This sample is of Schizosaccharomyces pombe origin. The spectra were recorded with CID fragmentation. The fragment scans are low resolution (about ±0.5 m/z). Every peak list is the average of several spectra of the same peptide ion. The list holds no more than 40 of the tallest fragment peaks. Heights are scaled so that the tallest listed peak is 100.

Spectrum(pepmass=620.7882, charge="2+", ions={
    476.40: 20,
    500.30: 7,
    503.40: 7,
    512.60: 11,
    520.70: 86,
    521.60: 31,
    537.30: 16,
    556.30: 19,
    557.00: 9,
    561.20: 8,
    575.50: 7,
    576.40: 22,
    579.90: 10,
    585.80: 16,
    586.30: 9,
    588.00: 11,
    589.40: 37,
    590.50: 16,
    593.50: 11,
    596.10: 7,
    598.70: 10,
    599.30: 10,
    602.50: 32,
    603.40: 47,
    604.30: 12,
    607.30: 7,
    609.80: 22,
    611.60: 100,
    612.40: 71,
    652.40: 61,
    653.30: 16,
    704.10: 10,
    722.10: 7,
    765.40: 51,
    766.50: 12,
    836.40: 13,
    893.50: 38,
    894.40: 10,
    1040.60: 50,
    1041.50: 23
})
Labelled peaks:
mz,ion
537.30,y5
652.40,y6
765.40,y7
836.40,y8
893.50,y9
1040.60,y10
520.70,y10++
476.40,b5
589.40,b6
611.60,parent-H2O++
590.50,b6 13C
653.30,y6 13C
766.50,y7 13C
894.40,y9 13C
1041.50,y10 13C
Best hit: AEFGAIDSSESK
How sure: 0.99
Modifications: none | Formula: C52H81N13O22 | Theoretical neutral mass: 1239.5619 Da | Matched intensity: 57% | From protein: Gem-associated protein 7 homolog (gem7, G2TRR1) | Position in protein: 43-54 | Species: Schizosaccharomyces pombe